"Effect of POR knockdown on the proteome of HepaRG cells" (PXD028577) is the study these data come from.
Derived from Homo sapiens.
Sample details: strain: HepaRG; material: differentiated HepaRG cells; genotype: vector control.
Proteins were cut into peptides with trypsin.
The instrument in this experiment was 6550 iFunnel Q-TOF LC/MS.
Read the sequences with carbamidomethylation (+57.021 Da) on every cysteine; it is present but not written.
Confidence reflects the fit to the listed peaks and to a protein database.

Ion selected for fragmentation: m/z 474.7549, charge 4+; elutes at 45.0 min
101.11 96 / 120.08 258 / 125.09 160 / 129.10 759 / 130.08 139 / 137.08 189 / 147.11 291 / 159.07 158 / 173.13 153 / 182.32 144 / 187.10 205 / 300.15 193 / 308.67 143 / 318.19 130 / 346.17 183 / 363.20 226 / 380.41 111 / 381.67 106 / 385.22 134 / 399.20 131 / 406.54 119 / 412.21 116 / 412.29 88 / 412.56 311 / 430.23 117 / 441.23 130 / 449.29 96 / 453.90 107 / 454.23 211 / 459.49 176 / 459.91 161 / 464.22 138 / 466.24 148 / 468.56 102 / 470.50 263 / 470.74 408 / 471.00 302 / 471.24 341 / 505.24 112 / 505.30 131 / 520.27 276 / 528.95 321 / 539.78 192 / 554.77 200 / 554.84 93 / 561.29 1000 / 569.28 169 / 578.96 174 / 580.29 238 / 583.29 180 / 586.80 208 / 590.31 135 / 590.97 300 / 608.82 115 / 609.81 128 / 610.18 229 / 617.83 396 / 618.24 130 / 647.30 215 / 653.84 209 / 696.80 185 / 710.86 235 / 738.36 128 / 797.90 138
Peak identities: no assignments
Best candidate: unknown